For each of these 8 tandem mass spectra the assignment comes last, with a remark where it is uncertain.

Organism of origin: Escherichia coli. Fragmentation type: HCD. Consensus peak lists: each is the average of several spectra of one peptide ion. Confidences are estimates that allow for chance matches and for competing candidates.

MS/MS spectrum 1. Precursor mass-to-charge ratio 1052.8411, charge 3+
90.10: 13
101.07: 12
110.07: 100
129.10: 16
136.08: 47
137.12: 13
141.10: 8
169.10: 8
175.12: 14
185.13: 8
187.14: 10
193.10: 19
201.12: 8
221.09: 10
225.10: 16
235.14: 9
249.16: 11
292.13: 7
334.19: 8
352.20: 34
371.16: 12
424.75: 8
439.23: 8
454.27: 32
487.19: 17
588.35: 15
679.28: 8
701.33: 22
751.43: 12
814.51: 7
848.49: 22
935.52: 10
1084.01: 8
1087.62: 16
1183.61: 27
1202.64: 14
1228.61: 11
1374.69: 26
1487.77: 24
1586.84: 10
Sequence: TLHSFDPCLAC[+57.0215]STHVLGDDGSELISVQVR
Match probability: 90%
Calculated monoisotopic mass: 3155.5016 Da
Fragment annotation: immonium Q (101.07), immonium H (110.07), y1+ (175.12), internal LA (185.13), a2+ (187.14), internal IS (201.12), internal HS (225.10), b3-H2O+ (334.19), b3+ (352.20), b4+ (439.23), internal HSFD (487.19), y5+ (588.35), b6+ (701.33), y7+ (814.51), y10+ (1087.62), y11+ (1202.64), y23++ (1228.61), y13+ (1374.69), y14+ (1487.77), y15+ (1586.84)

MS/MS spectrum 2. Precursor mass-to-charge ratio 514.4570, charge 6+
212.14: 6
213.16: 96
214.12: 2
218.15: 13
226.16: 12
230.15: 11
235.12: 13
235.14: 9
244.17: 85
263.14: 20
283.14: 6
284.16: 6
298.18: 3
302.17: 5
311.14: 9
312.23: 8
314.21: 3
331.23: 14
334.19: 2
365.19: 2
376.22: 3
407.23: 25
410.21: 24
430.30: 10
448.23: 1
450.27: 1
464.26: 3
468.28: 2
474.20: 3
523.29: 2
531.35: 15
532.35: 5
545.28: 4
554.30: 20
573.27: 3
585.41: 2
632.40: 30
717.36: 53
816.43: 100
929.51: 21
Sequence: TKPHVN[+0.9840]VGTIGHVDHGKTTLTAAITTVLAK
Match probability: 60%
Fragment annotation: b2-H2O+ (212.14), y2+ (218.15), b2+ (230.15), internal TTV-H2O (284.16), internal TTV (302.17), y3-NH3+ (314.21), y3+ (331.23), internal PHV (334.19), y4+ (430.30), b4+ (464.26), y5+ (531.35), y5+ isotope (532.35), y6+ (632.40)

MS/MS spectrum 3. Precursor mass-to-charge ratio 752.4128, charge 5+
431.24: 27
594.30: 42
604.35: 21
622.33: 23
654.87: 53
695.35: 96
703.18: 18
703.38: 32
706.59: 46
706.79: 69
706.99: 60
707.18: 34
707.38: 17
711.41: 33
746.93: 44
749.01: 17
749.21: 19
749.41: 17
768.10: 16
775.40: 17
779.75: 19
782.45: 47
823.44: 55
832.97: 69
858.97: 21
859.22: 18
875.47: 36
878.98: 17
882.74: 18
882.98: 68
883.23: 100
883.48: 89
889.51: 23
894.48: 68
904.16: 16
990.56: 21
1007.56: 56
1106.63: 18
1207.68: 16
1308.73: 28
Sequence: TKPHVN[+0.9840]VGTIGHVDHGKTTLTAAITTVLAKTYGGAAR
Match probability: 90%
Calculated monoisotopic mass: 3757.0275 Da
Fragment annotation: y5+ (431.24), y6+ (594.30), y12++ (604.35), y13++ (654.87), y7+ (695.35), y35^5 (706.59), y35^5 isotope (706.79), y35^5 2nd isotope (706.99), y35^5 3rd isotope (707.18), y14++ (711.41), y15++ (746.93), parent-NH3^5 (749.01), parent-NH3^5 isotope (749.21), parent-NH3^5 2nd isotope (749.41), y23+++ (768.10), b23+++ (779.75), y16++ (782.45), y8+ (823.44), y17++ (832.97), y18++ (889.51), y9+ (894.48), y27+++ (904.16), y20++ (990.56), y10+ (1007.56), y11+ (1106.63), y12+ (1207.68), y13+ (1308.73)

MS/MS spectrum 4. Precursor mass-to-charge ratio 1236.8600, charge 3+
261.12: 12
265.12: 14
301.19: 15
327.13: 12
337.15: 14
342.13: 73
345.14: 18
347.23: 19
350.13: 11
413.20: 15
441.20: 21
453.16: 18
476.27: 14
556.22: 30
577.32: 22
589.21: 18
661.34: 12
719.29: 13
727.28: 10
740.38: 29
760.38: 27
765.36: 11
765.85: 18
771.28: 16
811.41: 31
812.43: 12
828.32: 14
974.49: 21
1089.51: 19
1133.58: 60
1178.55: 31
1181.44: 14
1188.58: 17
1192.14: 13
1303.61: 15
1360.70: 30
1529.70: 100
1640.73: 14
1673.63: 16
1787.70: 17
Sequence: TGGEEDGVDN[+0.9840]SHMDASALYTQPEDVDYAYTELSK
Match probability: 90%
Calculated monoisotopic mass: 3707.5581 Da
Fragment annotation: internal YT (265.12), b4-H2O+ (327.13), internal PED (342.13), b4+ (345.14), y3+ (347.23), internal DYA (350.13), internal PEDV (441.20), y4+ (476.27), internal PEDVD (556.22), y5+ (577.32), b6+ (589.21), internal PEDVDY (719.29), b8-H2O+ (727.28), y6+ (740.38), y13++ (765.36), y13++ isotope (765.85), y7+ (811.41), y8+ (974.49), y9+ (1089.51), b12-H2O+ (1181.44), y10+ (1188.58), y11+ (1303.61), y13+ (1529.70), y14-NH3+ (1640.73), b18+ (1787.70)

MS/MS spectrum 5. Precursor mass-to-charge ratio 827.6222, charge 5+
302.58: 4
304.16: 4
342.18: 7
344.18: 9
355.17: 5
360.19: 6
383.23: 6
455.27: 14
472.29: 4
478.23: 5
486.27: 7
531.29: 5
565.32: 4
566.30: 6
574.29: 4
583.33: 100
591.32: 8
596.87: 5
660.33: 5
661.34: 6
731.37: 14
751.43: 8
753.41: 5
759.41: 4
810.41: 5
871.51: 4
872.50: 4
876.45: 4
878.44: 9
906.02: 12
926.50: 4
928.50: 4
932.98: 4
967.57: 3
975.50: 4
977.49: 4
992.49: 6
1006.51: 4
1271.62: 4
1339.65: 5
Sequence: SYLNIPAIISAAEITGAVAIHPGYGFLSEN[+0.9840]ANFAEQVER
Match probability: 85%
Lower-ranked matches: SYLNIPAIISAAEITGAVAIHPGYGFLSENAN[+0.9840]FAEQVER (confidence 5%)
Localization is not certain.
Calculated monoisotopic mass: 4133.0746 Da
Fragment annotation, assuming the first: y2+ (304.16), internal EIT (344.18), b4+ (478.23), y4+ (531.29), b5-NH3+ (574.29), b5+ (591.32), y5+ (660.33), y6+ (731.37), b7+ (759.41), b8+ (872.50), y7+ (878.44), b9-H2O+ (967.57), y8+ (992.49), y25++ (1339.65)

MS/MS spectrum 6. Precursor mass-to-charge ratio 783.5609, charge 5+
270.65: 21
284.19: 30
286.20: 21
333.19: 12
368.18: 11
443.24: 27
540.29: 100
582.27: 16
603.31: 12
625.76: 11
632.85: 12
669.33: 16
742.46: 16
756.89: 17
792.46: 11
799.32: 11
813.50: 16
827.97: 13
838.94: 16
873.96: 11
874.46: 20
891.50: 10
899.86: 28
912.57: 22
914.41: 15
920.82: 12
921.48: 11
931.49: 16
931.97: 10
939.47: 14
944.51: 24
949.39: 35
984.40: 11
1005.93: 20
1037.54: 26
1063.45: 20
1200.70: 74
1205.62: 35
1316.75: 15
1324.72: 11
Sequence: TREGN[+0.9840]DFYHEMTDSNVIDKVSLVYGQMNEPPGNR
Match probability: 90%
Calculated monoisotopic mass: 3912.7683 Da
Fragment annotation: y5++ (270.65), y4+ (443.24), y5+ (540.29), b10++ (625.76), y6+ (669.33), b13++ (799.32), b15++ (899.86), y8+ (914.41), b16++ (949.39), b8+ (984.40), b17++ (1005.93), b18++ (1063.45)

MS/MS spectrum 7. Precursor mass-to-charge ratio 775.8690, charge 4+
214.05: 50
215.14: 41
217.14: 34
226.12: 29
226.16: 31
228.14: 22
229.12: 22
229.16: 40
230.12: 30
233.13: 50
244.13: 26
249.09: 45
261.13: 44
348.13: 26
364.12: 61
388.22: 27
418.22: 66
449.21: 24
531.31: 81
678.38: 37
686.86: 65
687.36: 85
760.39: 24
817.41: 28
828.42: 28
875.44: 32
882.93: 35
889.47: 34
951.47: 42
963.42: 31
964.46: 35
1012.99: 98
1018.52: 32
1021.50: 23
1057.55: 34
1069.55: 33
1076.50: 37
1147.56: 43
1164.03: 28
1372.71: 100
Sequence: TM[+15.9949]DIGGDKELPYMNFPKEENPFLGWR
Match probability: 99%
Calculated monoisotopic mass: 3099.4470 Da
Fragment annotation: internal PK (226.16), internal IGG (228.14), internal DI (229.12), internal PY-CO (233.13), internal DK (244.13), b2+ (249.09), internal PY (261.13), b3+ (364.12), y6++ (388.22), y3+ (418.22), y4+ (531.31), y5+ (678.38), y11++ (686.86), y11++ isotope (687.36), y12++ (760.39), y13++ (817.41), y22+++ (875.44), y14++ (882.93), y7+ (889.47), y24+++ (951.47), b9+ (963.42), y15++ (964.46), y16++ (1012.99), y8+ (1018.52), y17++ (1069.55), b10+ (1076.50), y9+ (1147.56), y11+ (1372.71)

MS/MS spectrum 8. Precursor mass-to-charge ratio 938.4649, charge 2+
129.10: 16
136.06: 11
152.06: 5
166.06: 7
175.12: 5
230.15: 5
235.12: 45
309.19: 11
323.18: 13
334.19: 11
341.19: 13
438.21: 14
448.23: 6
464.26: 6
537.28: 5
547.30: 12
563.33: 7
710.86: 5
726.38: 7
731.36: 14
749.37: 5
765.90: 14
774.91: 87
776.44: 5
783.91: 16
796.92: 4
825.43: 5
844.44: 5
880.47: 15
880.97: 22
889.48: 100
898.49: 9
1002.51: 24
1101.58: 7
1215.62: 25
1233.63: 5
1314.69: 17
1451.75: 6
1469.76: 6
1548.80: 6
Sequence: TKPHVNVGT[+79.9663]IGHVDHGK
Match probability: 99%
Calculated monoisotopic mass: 1874.9152 Da
Fragment annotation: y1-H2O+ (129.10), b2+ (230.15), internal PH (235.12), b3-H2O+ (309.19), y3-H2O+ (323.18), internal PHV (334.19), y3+ (341.19), y4-H2O+ (438.21), internal PHVN (448.23), b4+ (464.26), y5-H2O+ (537.28), internal PHVNV (547.30), b5+ (563.33), b13++ (710.86), y14-H3PO4++ (726.38), y7-H2O+ (731.36), y7+ (749.37), y15-H3PO4++ (774.91), b7+ (776.44), y8-H2O+ (844.44), parent-H3PO4++ (889.48), y10-H3PO4+ (1002.51), y11-H3PO4+ (1101.58), y12-H3PO4+ (1215.62), y13-H3PO4+ (1314.69), y14-H3PO4+ (1451.75), y15-H3PO4+ (1548.80)